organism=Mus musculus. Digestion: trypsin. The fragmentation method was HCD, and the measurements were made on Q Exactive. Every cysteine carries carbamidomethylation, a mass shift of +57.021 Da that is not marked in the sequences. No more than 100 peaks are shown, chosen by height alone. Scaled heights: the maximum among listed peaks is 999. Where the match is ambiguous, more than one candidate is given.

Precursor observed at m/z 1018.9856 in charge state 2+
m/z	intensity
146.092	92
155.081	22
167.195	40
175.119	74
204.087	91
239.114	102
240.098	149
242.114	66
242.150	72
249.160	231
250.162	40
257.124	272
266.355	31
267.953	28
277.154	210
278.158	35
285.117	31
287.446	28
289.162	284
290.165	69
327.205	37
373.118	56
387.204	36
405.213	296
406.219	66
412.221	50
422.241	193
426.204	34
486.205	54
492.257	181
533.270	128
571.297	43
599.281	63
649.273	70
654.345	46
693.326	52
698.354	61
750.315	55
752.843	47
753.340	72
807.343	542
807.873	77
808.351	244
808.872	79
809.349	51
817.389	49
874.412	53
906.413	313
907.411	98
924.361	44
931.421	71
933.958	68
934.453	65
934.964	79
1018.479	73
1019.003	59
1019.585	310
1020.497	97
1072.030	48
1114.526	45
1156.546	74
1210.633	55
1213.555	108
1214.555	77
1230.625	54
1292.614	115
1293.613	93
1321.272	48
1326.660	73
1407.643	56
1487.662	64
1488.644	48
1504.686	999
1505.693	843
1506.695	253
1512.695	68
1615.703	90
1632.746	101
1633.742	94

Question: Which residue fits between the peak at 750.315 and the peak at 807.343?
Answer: The interval measures 57.028 and matches glycine (G), residue mass 57.021.

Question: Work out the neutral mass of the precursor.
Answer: 2035.957 Da. Working: subtract the proton mass 1.00728 from the m/z, then multiply by 2.

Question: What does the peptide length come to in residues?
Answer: Its length is 17 residues.

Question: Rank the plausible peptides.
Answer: YLQQPDCLLVGTNMDNR
Estimated confidence: high

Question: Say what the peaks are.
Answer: 175.119 y1, 242.150 internal LQ, 249.160 a2, 250.162 a2 iso1, 257.124 internal QQ, 277.154 b2, 278.158 b2 iso1, 289.162 y2, 290.165 y2 iso1, 373.118 internal PDC, 387.204 b3-H2O, 405.213 b3, 406.219 b3 iso1, 486.205 internal PDCL, 533.270 b4, 649.273 y5, 698.354 internal PDCLLV, 750.315 y6, 752.843 y13(2+), 753.340 y13(2+) iso1, 807.343 y7, 807.873 y14-H2O(2+), 808.351 y7 iso1, 809.349 y7 iso2, 906.413 y8, 907.411 y8 iso1, 1114.526 b9-NH3, 1230.625 b10, 1292.614 y11, 1293.613 y11 iso1, 1407.643 y12, 1487.662 y13-NH3, 1504.686 y13, 1505.693 y13 iso1, 1506.695 y13 iso2, 1615.703 y14-NH3, 1632.746 y14, 1633.742 y14 iso1

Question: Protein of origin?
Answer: Glycerol-3-phosphate phosphatase (Pgp, Q8CHP8), residues 187 to 203.

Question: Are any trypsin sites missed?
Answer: Zero missed sites.

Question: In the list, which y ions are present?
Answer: y1, y2, y5, y6, y7, y8, y11, y12, y13 and y14.

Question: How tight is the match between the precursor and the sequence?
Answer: m/z calculated: 1018.9800. Resulting error: +5.4 ppm.